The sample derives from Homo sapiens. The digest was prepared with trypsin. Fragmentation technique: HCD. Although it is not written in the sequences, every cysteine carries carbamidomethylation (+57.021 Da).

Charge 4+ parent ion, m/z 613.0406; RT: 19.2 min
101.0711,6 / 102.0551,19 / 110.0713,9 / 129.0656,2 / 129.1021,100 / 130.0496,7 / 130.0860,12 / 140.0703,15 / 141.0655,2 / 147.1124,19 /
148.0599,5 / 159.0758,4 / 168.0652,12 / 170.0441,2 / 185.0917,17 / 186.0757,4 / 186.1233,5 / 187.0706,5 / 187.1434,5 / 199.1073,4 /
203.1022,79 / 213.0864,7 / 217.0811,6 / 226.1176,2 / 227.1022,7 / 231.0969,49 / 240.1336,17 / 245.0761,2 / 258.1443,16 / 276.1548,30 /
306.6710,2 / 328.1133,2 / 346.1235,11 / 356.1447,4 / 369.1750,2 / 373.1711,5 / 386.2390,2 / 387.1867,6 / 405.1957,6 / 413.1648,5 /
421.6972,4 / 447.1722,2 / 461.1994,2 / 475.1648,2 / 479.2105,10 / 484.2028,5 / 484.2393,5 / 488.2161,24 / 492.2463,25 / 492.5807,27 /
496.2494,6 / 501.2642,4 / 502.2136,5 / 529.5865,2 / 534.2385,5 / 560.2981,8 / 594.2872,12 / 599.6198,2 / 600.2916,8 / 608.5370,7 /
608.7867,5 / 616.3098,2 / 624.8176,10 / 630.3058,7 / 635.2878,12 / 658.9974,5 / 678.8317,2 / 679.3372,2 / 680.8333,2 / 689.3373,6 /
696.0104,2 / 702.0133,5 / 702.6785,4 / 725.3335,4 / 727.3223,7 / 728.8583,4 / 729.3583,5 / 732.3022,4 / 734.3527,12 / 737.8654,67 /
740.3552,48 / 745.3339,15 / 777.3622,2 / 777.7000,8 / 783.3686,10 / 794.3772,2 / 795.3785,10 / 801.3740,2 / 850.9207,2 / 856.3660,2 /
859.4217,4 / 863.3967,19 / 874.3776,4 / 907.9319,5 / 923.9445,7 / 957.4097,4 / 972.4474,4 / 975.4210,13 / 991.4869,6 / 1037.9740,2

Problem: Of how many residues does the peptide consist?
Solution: A total of 20 residues.

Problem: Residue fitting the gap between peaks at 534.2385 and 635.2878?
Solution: The interval measures 101.0493 and matches threonine (T), residue mass 101.0477.

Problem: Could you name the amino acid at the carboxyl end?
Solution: That is lysine (K).

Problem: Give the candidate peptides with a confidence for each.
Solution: {"TEDEKEKDPEEKKEVTEEEK": 0.99}

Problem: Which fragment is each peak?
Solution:
y1-H2O	129.1021
y3^2+	203.1022
y12^2+	737.8654
b2	231.0969
y18^3+	740.3552
y2	276.1548
y12^3+ isotope	492.5807
y12^3+	492.2463
b8^2+	488.2161
y1	147.1124
imm E	102.0551
y7	863.3967
y2-H2O	258.1443
b8	975.4210
y5	635.2878
y6	734.3527
y1-NH3	130.0860
b3	346.1235
y10^2+	624.8176
b8-H2O^2+	479.2105
y19^3+	783.3686
y13^2+	795.3785
y9^2+	560.2981
parent-H2O^4+	608.5370
internal PE	227.1022
y15^2+	923.9445
b2-H2O	213.0864
y3	405.1957
y11^2+	689.3373
y8^2+	496.2494
y8	991.4869
y3-H2O	387.1867
internal ED-CO	217.0811
internal DEK	373.1711
internal PEEK	484.2393
y16^3+	658.9974
y17^3+	702.0133
y4	534.2385
y12-NH3^2+	729.3583
b15^2+	907.9319
parent-NH3^4+	608.7867
internal EDEK	502.2136
y12-H2O^2+	728.8583
b18^3+	725.3335
internal PEE	356.1447
internal PE-CO	199.1073
b6	732.3022
b7-H2O^2+	421.6972
b8-H2O	957.4097
y14^2+	859.4217
internal KEKD	501.2642
b3-H2O	328.1133
internal ED	245.0761
a4	447.1722
b4	475.1648
internal KEK	386.2390
b13^3+	529.5865

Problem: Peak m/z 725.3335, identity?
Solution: m/z 725.3335: b18^3+, the first 18 residues (TEDEKEKDPEEKKEVTEE), charge 3+.

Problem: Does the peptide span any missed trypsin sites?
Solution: 4 found, after K5, K7, K12 and K13.

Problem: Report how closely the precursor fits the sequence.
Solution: The theoretical m/z is 613.0421, which gives an error of -2.4 ppm.

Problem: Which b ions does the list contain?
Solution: b2, b3, b4, b6, b8, b13, b15 and b18.